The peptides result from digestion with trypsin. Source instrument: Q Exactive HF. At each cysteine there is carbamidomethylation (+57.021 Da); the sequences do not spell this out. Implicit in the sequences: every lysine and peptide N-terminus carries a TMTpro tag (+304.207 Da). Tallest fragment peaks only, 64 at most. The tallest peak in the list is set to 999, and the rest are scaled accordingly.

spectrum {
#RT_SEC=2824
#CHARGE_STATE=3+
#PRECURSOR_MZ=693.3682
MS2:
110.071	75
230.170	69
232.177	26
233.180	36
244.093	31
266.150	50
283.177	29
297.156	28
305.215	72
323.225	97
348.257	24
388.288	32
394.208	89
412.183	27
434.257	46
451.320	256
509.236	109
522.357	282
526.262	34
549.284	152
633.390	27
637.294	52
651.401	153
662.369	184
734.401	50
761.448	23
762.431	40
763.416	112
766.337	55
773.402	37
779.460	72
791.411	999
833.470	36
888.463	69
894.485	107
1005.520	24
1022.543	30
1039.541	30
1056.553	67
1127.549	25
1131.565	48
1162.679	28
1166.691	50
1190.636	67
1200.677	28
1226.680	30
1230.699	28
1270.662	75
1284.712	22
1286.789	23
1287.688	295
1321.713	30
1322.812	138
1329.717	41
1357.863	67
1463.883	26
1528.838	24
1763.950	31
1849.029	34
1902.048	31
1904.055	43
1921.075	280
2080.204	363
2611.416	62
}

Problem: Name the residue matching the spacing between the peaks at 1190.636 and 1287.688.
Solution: The residue mass of proline (P) is 97.053, which matches the gap of 97.052.

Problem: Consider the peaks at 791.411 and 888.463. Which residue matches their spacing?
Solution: A residue mass of 97.053, that of proline (P), matches the observed gap of 97.052.

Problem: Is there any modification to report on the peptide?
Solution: None to report.

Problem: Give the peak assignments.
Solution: y1+ at 451.320, y2+ at 522.357, y3+ at 651.401, y4+ at 779.460, y5+ at 894.485, y6+ at 1022.543, y8+ at 1190.636, y9+ at 1287.688, b1+ at 434.257, b2+ at 549.284, b3+ at 662.369, b4+ at 791.411, b5+ at 888.463, b7+ at 1056.553, y3-H2O+ at 633.390, y4-H2O+ at 761.448, y4-NH3+ at 762.431, y6-NH3+ at 1005.520, y9-NH3+ at 1270.662, b4-H2O+ at 773.402, a4+ at 763.416, int. QD at 244.093, int. PPA at 266.150, int. PAQ at 297.156, int. PPAQ at 394.208, int. PAQD at 412.183, int. PPAQD at 509.236, int. PPAQDQ at 637.294, tag ion at 305.215

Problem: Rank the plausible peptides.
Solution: EDLEPPAQDQEAK
Chance of being right: 99%